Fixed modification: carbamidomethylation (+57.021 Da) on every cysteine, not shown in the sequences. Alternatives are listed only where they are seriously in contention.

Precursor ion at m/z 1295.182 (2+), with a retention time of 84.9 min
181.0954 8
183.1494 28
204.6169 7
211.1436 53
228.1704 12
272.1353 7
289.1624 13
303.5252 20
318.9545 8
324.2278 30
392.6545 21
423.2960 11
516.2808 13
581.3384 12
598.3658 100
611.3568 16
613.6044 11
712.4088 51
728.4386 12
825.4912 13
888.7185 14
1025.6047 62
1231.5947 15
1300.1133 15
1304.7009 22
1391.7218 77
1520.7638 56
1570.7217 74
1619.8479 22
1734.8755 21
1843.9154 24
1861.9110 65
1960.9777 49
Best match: FGTPLLVQDVESYDSILNPVLNR - very likely, 90%
Modified residues: none
Calculated monoisotopic mass: 2588.3486 Da
Explained intensity: 58%
Observed mass: 2588.349 Da
Fragment assignments: internal PL-CO 183.1494; internal PL 211.1436; y2-NH3+ 272.1353; y2+ 289.1624; internal PLL 324.2278; internal PLLV 423.2960; b5+ 516.2808; y5-NH3+ 581.3384; y5+ 598.3658; b6-H2O+ 611.3568; y6+ 712.4088; b7+ 728.4386; y7+ 825.4912; y9+ 1025.6047; y16-H2O+ 1843.9154; y16+ 1861.9110; y17+ 1960.9777

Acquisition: Sample source (organism): Schistosoma mansoni. The study maps the proteins of the esophagus and gut of adult Schistosoma mansoni to find vaccine candidates targeted by protective immunity. Dissected esophageal fragments and male heads were compared by shotgun proteomics with the posterior third of the male body, used as a reference proteome for relative quantification. The sample: material: esophageal fragment; time: adult, 45 days after mouse infection. Cleaved with trypsin.